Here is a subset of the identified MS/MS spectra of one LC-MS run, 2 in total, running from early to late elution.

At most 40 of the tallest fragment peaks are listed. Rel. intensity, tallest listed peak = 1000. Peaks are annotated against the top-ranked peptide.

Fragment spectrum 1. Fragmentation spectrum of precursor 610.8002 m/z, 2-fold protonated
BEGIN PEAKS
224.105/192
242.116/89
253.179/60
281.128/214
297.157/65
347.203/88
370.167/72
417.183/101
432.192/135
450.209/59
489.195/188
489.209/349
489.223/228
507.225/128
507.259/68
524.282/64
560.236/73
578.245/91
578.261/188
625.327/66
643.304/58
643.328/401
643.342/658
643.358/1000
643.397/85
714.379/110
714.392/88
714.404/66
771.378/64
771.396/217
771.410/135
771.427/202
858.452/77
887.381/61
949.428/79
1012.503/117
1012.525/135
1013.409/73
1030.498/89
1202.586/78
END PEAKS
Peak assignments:
643.36: y6+
489.21: b6-H2O+
224.11: int(GPS-H2O)
578.26: b7+
432.19: b5-H2O+
771.41: y8+
1012.53: y11+
507.23: b6+
1012.50: b11-H2O+
242.12: int(GPS)
1030.50: b11+
347.20: y3+
714.39: y7+
858.45: y9+
507.26: b11-NH3++
297.16: int(PAQ)
450.21: b5+
Candidate sequences: {"(-17.03)-QPGPSGAPAQRAT": "99%"}
Mass error: -7.1 ppm | Backbone bonds with an ion: 7 of 12 | Organism: Homo sapiens

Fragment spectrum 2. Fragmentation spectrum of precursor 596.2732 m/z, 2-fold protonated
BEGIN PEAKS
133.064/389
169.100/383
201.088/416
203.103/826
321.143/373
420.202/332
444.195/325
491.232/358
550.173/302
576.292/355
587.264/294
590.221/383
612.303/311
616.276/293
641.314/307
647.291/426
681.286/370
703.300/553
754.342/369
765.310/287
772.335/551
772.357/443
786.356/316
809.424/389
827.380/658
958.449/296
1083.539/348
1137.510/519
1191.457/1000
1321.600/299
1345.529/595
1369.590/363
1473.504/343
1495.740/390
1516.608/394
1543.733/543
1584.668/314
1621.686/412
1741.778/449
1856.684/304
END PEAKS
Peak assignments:
772.36: b8+
133.06: y1+
321.14: y3+
754.34: b8-H2O+
576.29: y6+
420.20: y4+
958.45: b10+
587.26: p-H2O++
616.28: b6+
Candidate sequences: {"GQEETAGVVSTN": "90%"}
Mass error: -8.1 ppm | Backbone bonds with an ion: 5 of 11 | Organism: Homo sapiens

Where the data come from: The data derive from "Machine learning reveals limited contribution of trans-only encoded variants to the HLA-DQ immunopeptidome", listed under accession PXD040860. Source species: Homo sapiens. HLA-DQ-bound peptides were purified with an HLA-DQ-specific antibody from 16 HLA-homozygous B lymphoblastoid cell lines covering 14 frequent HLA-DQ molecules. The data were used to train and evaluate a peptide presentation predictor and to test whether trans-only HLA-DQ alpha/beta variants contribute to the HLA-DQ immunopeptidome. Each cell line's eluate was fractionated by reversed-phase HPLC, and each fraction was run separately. The sample: run type: fraction series; strain: IHW09090; material: HLA-homozygous B lymphoblastoid cells; medium: RPMI with 15% fetal bovine serum and sodium pyruvate; extract: HLA-DQ-bound peptides (SPVL3 antibody affinity eluate); fraction: RP-HPLC fraction 14. Digestion: none; peptides measured without protease treatment. Instrument: TripleTOF 5600.